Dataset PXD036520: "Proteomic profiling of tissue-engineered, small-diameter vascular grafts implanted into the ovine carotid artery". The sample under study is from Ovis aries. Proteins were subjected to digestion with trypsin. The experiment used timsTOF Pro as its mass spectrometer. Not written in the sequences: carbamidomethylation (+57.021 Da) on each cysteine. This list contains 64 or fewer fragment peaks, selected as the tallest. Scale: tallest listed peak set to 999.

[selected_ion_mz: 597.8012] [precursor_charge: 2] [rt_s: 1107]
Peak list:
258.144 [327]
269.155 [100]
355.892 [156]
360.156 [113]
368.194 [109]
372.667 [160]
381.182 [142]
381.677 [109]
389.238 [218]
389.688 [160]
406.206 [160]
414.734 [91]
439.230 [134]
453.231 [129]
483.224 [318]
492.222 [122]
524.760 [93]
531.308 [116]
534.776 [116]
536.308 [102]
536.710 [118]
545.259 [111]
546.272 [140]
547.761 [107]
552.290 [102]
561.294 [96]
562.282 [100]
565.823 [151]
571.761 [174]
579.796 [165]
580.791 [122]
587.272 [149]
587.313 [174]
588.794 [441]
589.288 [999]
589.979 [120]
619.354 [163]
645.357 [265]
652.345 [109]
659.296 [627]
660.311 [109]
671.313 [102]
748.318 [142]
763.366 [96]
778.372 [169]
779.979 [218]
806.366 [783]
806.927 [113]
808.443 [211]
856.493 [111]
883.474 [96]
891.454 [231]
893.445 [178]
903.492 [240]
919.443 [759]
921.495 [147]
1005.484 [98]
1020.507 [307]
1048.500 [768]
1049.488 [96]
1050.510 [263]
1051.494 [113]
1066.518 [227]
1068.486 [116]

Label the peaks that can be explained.
prec-NH3++ 589.288
b(6) 806.366
b(8) 1048.500
b(7) 919.443
b(5) 659.296
prec-H2O++ 588.794
y(2)-H2O 258.144
y(7)-NH3 903.492
a(7) 891.454
y(3) 389.238
a(6) 778.372
y(4) 536.308

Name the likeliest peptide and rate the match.
NCLRDFIEK
Posterior probability: 95%

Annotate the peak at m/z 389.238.
m/z 389.238 is y(3): the last 3 residues (IEK), charge 1+.

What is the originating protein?
Complement C2 (JEQ12_010483, A0A835ZVB8), residues 876 to 884; number of other genes with the same peptide: 1.

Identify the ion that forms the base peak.
The peak at m/z 589.288 comes from prec-NH3++, that is, the whole peptide after loss of ammonia.